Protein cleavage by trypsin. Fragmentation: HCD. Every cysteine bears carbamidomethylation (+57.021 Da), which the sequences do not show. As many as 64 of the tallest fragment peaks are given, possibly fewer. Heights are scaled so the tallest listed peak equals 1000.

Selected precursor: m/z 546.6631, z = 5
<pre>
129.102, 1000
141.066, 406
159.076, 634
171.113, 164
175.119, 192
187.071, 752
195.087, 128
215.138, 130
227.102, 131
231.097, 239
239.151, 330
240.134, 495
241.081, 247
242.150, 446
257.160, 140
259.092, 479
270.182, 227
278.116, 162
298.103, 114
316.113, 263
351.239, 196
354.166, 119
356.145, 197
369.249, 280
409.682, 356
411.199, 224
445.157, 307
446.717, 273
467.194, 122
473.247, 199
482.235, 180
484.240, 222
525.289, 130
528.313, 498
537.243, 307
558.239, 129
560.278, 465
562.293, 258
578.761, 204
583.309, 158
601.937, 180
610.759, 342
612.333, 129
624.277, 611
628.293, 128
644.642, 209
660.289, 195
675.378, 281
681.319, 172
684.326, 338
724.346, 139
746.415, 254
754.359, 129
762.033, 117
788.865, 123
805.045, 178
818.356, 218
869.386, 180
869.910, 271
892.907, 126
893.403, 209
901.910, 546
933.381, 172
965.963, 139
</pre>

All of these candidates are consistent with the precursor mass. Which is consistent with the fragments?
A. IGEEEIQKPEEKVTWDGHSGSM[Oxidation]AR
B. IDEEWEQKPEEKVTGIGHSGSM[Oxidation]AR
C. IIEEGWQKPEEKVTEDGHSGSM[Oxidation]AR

The answer is A.

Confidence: very high
Assigned peaks:
171.113  b2
175.119  y1
298.103  internal GEE-H2O
316.113  internal GEE
356.145  internal PEE
409.682  y8²⁺
445.157  internal GEEE
467.194  y9²⁺
473.247  y5-CH4SO
484.240  internal KPEE
537.243  y5
558.239  b5
560.278  y6-CH4SO
578.761  y11-CH4SO²⁺
583.309  internal PEEKV
610.759  y11²⁺
624.277  y6
628.293  y12-CH4SO²⁺
660.289  y12²⁺
724.346  y13²⁺
754.359  y8-CH4SO
788.865  y14²⁺
818.356  y8
869.386  y9-CH4SO
869.910  y16-CH4SO²⁺
892.907  y16-H2O²⁺
893.403  y16-NH3²⁺
901.910  y16²⁺
933.381  y9
965.963  y17²⁺